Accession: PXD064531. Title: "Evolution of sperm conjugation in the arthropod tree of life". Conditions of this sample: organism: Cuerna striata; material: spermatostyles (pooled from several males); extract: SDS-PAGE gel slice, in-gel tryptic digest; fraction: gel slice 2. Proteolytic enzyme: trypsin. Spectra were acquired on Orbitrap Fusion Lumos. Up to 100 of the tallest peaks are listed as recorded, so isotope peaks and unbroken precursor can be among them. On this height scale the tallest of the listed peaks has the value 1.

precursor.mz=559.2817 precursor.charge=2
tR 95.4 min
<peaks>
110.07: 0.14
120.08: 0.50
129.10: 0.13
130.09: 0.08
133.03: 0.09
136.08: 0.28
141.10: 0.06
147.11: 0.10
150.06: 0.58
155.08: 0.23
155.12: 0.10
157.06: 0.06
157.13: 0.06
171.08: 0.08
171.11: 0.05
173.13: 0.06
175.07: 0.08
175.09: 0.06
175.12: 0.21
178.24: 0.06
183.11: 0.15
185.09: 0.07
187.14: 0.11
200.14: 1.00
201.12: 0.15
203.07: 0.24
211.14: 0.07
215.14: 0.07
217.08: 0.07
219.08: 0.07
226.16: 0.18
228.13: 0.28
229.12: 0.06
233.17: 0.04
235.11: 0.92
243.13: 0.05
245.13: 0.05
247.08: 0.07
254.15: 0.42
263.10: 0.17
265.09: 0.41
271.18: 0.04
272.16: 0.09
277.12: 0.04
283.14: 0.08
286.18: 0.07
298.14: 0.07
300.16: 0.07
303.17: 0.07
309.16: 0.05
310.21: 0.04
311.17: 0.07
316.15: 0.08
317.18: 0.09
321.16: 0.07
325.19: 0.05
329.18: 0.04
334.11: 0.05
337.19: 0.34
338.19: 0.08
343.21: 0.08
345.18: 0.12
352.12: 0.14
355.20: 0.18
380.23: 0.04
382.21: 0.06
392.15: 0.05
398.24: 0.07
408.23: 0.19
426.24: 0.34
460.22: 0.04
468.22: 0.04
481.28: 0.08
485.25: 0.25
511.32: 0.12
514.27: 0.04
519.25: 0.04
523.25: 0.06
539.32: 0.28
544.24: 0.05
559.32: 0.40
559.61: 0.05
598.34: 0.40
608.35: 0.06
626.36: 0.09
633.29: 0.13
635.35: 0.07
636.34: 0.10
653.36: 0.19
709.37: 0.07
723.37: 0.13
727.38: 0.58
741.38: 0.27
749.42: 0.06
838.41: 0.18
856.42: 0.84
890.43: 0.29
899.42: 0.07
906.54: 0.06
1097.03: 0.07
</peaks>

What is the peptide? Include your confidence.
NLPGVTALSDM [0.99]

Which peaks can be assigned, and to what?
150.06 y1; 200.14 a2; 228.13 b2; 247.08 y2-H2O; 254.15 int. PGV; 265.09 y2; 286.18 int. TAL; 298.14 int. LSD-H2O; 316.15 int. LSD; 325.19 b3; 334.11 y3-H2O; 352.12 y3; 355.20 int. PGVT; 382.21 b4; 426.24 int. PGVTA; 481.28 b5; 539.32 int. PGVTAL; 635.35 b7-H2O; 636.34 b7-NH3; 653.36 b7; 749.42 b8-NH3; 890.43 y9
Likely co-fragmented peptide: DFEELFYR, 2+, precursor 559.76. Ions: 175.12 y1; 263.10 b2; 392.15 b3; 485.25 y3; 598.34 y4; 727.38 y5; 856.42 y6